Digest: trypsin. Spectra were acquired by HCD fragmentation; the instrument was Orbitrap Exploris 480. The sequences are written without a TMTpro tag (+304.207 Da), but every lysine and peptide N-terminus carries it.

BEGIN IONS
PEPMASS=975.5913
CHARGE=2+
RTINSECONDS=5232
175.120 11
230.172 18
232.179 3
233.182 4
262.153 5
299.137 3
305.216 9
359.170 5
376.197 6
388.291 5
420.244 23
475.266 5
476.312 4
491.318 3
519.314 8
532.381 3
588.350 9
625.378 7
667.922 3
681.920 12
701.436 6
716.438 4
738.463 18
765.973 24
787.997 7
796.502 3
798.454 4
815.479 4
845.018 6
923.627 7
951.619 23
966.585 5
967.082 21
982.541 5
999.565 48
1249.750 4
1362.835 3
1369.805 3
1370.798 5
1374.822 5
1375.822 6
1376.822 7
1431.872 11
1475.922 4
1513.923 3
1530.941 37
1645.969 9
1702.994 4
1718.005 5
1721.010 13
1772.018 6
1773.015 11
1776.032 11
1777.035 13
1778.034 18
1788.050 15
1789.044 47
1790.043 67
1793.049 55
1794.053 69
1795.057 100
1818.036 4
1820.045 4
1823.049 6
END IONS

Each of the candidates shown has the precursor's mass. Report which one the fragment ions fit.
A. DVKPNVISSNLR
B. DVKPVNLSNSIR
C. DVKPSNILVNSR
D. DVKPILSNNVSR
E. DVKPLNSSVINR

Candidate C: DVKPSNILVNSR. The b and y ion matches total 10 for A, 10 for B, 23 for C, 15 for D and 13 for E.

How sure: near certain, 99%
Assigned peaks: y1 (175.120), y2 (262.153), int. PSN (299.137), cleaved tag (305.216), y3-NH3 (359.170), y3 (376.197), b1 (420.244), y4 (475.266), a2 (491.318), b2 (519.314), int. VK (532.381), y5 (588.350), b6^2 (625.378), b7^2 (681.920), y6 (701.436), y10^2 (716.438), b8^2 (738.463), y11^2 (765.973), b9^2 (787.997), y7-NH3 (798.454), y7 (815.479), b10^2 (845.018), a3 (923.627), b3 (951.619), precursor-H2O^2 (966.585), precursor-NH3^2 (967.082), y9-NH3 (982.541), y9 (999.565), b6 (1249.750), b7 (1362.835), y10 (1431.872), b8 (1475.922), y11-NH3 (1513.923), y11 (1530.941)